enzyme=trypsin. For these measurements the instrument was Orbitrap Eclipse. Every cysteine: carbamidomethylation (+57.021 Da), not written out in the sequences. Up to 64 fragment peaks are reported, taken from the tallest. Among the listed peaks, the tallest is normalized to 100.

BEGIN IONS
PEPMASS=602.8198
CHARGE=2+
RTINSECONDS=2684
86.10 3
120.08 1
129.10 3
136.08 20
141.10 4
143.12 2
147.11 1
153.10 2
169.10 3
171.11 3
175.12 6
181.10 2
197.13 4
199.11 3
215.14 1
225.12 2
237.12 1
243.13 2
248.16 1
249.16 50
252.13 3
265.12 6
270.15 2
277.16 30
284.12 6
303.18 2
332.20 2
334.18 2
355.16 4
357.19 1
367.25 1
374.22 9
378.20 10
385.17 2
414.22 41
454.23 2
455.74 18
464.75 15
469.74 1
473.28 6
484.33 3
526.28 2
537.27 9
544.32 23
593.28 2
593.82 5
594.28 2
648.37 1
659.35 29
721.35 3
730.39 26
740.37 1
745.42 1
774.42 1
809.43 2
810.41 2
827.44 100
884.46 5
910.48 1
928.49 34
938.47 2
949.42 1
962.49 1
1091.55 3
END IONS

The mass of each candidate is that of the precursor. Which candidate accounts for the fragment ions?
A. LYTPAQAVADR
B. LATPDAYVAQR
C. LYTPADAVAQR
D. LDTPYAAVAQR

C.

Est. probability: 0.99
Fragment annotation: 827.44 [y8] | 249.16 [a2] | 414.22 [y8^2+] | 928.49 [y9] | 277.16 [b2] | 659.35 [y6] | 730.39 [y7] | 544.32 [y5] | 136.08 [imm. Y] | 455.74 [y9-H2O^2+] | 464.75 [y9^2+] | 378.20 [b3] | 537.27 [y10-H2O^2+] | 374.22 [y3] | 473.28 [y4] | 265.12 [int. YT] | 284.12 [int. PAD] | 175.12 [y1] | 884.46 [b9-H2O] | 593.82 [parent-H2O^2+] | 355.16 [int. PADA] | 141.10 [int. PA-CO] | 171.11 [int. AV] | 86.10 [imm. L/I] | 252.13 [int. TPA-H2O] | 1091.55 [y10] | 169.10 [int. PA] | 199.11 [int. TP] | 181.10 [int. TP-H2O] | 143.12 [int. AV-CO] | 454.23 [int. PADAV] | 810.41 [y8-NH3] | 385.17 [int. TPAD] | 303.18 [y2] | 270.15 [int. TPA] | 809.43 [y8-H2O] | 237.12 [int. YT-CO] | 357.19 [y3-NH3] | 910.48 [y9-H2O]